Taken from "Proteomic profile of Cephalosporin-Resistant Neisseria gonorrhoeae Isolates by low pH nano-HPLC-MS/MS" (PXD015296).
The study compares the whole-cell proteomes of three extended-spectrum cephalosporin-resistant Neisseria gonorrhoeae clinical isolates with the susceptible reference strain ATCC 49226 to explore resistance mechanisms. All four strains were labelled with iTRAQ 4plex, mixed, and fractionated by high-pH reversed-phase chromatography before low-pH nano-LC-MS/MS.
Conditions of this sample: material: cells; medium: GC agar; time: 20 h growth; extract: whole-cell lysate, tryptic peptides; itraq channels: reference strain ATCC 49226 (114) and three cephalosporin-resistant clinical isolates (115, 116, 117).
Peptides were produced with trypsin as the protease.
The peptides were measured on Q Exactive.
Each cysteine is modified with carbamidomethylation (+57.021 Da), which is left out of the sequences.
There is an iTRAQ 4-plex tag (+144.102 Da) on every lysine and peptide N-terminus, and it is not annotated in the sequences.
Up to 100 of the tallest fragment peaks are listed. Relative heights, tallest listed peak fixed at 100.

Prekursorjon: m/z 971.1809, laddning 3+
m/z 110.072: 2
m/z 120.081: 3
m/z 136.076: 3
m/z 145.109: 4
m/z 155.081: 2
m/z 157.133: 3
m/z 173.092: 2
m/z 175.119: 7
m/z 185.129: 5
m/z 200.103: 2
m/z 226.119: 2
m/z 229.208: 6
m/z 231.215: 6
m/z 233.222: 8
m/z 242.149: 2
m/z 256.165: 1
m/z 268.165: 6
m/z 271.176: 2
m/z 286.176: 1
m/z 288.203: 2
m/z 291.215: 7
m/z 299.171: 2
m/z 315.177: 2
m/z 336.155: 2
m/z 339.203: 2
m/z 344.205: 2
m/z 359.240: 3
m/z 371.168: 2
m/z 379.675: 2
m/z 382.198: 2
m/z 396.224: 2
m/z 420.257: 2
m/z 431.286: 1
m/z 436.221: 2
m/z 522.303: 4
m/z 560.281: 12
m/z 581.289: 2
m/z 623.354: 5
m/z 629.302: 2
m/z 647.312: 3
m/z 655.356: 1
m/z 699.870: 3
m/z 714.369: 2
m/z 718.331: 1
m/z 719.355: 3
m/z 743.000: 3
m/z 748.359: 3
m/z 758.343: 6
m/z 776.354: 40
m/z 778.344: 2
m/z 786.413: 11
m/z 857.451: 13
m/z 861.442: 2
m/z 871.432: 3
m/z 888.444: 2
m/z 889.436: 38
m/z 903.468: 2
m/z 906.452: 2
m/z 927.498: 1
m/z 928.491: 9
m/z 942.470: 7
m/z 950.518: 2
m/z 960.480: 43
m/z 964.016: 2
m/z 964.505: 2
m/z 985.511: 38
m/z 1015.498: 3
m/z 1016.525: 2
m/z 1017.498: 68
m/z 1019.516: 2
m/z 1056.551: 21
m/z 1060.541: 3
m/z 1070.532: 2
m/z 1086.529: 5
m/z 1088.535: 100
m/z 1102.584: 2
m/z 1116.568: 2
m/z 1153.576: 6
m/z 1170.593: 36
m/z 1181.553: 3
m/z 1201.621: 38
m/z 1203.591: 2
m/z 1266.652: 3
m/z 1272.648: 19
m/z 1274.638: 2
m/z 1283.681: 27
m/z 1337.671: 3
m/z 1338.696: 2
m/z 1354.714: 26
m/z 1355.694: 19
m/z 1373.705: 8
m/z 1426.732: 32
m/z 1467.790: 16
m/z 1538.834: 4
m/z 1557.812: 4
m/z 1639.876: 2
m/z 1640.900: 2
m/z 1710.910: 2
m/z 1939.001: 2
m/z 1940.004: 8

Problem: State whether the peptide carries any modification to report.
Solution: Negative.

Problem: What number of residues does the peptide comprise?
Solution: 29 residues.

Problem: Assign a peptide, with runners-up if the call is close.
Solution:
1. AGATDSEIAGALATAIALNAGAAYTYALR - almost certain

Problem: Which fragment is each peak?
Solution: 136.08 -> imm(Y); 145.11 -> intact tag; 155.08 -> int. AT-H2O; 157.13 -> int. IA-CO; 173.09 -> int. AT; 175.12 -> y1; 185.13 -> int. IA; 200.10 -> int. AGA; 242.15 -> int. IAG; 256.17 -> int. ALA; 268.17 -> int. LAT-H2O; 271.18 -> y2-NH3; 286.18 -> int. LAT; 288.20 -> y2; 299.17 -> int. ALN; 336.16 -> int. AYT; 344.21 -> b3; 359.24 -> y3; 522.30 -> y4; 560.28 -> b5; 623.35 -> y5; 629.30 -> b6-H2O; 647.31 -> b6; 748.36 -> a7; 758.34 -> b7-H2O; 776.35 -> b7; 786.41 -> y6; 857.45 -> y7; 861.44 -> a8; 871.43 -> b8-H2O; 889.44 -> b8; 928.49 -> y8; 942.47 -> b9-H2O; 960.48 -> b9; 985.51 -> y9; 1017.50 -> b10; 1056.55 -> y10; 1060.54 -> a11; 1070.53 -> b11-H2O; 1088.54 -> b11; 1153.58 -> y11-NH3; 1170.59 -> y11; 1201.62 -> b12; 1266.65 -> y12-NH3; 1272.65 -> b13; 1283.68 -> y12; 1354.71 -> y13; 1355.69 -> b14-H2O; 1373.71 -> b14; 1426.73 -> b15-H2O; 1467.79 -> y14; 1538.83 -> y15; 1557.81 -> b16; 1639.88 -> y16; 1710.91 -> y17

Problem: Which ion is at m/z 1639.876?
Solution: The identity of the m/z 1639.876 peak is y16: the last 16 residues (TAIALNAGAAYTYALR), charge 1+.

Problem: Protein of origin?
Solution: 4-carboxymuconolactone decarboxylase (WHOF_01312, A0AB74EDC9), residues 74 to 102 (shared; other genes: 1).